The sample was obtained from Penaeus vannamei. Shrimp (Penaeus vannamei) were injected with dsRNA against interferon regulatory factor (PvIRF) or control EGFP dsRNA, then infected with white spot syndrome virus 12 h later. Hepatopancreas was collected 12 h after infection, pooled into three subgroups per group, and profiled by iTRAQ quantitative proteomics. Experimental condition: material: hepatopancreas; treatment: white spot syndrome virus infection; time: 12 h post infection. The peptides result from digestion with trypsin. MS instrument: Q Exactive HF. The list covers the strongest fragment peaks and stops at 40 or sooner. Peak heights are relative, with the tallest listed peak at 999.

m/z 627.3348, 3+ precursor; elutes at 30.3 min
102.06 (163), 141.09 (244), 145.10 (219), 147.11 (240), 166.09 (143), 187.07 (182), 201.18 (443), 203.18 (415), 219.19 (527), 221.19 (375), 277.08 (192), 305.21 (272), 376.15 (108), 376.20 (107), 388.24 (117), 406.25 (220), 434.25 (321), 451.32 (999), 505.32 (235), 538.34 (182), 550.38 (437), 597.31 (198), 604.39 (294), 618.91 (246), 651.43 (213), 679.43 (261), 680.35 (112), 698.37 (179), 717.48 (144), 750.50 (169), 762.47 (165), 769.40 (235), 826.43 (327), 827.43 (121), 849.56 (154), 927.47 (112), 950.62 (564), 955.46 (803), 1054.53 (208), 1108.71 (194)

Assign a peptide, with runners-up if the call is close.
1. [+304.2054]-EYTAGEVM[+15.9949]EVK[+304.2054] (prob. 99%)

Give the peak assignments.
451.32 [y1], 955.46 [b6], 550.38 [y2], 826.43 [b5], 434.25 [b1], 679.43 [y3], 769.40 [b4], 406.25 [a1], 1054.53 [b7], 597.31 [b2], 698.37 [b3], 102.06 [E immonium], 680.35 [b3-H2O], 927.47 [a6], 376.15 [int EVM[+15.9949]]

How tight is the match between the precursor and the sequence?
We calculate m/z 627.3359, so the error is -1.7 ppm.

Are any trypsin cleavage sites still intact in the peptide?
Zero.